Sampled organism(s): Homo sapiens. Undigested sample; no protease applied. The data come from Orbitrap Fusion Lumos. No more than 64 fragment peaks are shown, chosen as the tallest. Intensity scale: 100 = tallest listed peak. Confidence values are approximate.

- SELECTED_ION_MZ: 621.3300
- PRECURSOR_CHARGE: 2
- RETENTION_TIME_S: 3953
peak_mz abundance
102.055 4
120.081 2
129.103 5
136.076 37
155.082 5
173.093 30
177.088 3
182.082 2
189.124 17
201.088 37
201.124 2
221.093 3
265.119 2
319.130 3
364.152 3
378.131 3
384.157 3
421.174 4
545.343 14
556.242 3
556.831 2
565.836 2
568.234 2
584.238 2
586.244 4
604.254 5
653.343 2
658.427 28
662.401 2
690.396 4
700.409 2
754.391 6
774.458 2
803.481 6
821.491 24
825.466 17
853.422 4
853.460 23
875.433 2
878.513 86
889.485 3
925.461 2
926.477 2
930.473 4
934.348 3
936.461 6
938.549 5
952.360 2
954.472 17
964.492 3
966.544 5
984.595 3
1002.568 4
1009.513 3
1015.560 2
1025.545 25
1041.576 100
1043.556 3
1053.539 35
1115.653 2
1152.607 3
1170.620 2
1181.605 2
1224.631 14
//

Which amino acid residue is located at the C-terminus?
Glycine (G).

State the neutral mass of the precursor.
A neutral mass of 1240.645 Da follows from (m/z − 1.00728) × 2.

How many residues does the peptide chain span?
11 residues.

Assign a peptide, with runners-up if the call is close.
AEYGYIRTVLG
Confidence: 99%
Alternatives: -

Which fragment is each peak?
102.055 is imm(E), 136.076 is imm(Y), 173.093 is a2, 189.124 is y2, 201.088 is b2, 201.124 is int(TV), 221.093 is int(YG), 364.152 is b3, 384.157 is int(YGY), 421.174 is b4, 545.343 is y5, 556.242 is a5, 584.238 is b5, 658.427 is y6, 803.481 is y7-18, 821.491 is y7, 853.422 is b7, 878.513 is y8, 926.477 is a8, 936.461 is b8-18, 954.472 is b8, 1025.545 is a9, 1041.576 is y9, 1053.539 is b9, 1152.607 is y10-18, 1170.620 is y10

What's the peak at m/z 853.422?
Ion b7 is the peak at m/z 853.422: the first 7 residues (AEYGYIR), charge 1+.

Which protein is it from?
Plakophilin-2 (PKP2, Q99959), residues 8 to 18.

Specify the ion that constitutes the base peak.
mz=1041.576; ion=y9; description=the last 9 residues (YGYIRTVLG), charge 1+